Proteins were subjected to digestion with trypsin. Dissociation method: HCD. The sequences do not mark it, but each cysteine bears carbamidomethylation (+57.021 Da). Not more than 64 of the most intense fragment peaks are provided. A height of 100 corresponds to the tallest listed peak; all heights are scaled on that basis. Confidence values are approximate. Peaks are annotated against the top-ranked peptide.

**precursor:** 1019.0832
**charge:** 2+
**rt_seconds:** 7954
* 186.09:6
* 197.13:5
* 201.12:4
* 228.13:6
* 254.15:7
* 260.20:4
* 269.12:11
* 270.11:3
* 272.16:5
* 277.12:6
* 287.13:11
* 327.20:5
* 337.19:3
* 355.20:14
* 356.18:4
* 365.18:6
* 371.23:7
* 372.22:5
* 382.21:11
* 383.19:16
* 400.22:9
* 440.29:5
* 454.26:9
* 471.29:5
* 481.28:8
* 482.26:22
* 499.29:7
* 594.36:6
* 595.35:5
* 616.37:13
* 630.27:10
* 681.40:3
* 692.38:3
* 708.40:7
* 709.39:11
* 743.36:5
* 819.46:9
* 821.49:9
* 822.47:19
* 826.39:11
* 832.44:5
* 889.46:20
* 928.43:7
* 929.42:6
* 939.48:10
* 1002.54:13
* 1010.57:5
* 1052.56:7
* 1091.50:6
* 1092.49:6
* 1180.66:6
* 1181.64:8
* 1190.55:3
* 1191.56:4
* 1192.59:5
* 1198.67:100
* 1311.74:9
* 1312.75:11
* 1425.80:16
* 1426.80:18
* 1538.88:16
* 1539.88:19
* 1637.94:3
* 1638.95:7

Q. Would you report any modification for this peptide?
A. No.

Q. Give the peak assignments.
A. y2 260.20, y5 616.37, y7 832.44, y8 889.46, y9 1002.54, y11 1198.67, y12 1311.74, y13 1425.80, y14 1538.88, y15 1637.94, b2 186.09, b3 287.13, b4 400.22, b5 499.29, y11-H2O 1180.66, y11-NH3 1181.64, b3-H2O 269.12, b3-NH3 270.11, b4-H2O 382.21, b4-NH3 383.19, b5-H2O 481.28, b5-NH3 482.26, b6-H2O 594.36, b6-NH3 595.35, b7-H2O 708.40, b7-NH3 709.39, b8-H2O 821.49, b8-NH3 822.47, a4 372.22, a5 471.29, parent-NH3++ 1010.57, PV internal 197.13, LN internal 228.13, GTL-H2O internal 254.15, GTL internal 272.16, VLN internal 327.20, GTLV internal 371.23, LVLN internal 440.29, y12 isotope 1312.75, y13 isotope 1426.80, y14 isotope 1539.88

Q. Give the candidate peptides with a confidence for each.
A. QGTLVLNIPVIGTDNEILK
Confidence: 99%

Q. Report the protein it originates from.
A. Hexapeptide transferase family protein (Bd1684, Q6MMF0, Bdellovibrio bacteriovorus), residues 40 to 58.

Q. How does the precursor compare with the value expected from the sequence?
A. The calculated m/z is 1019.0832, so the error is 0.0 ppm.

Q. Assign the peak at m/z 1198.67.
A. Peak at m/z 1198.67, assigned y11: the last 11 residues (PVIGTDNEILK), charge 1+.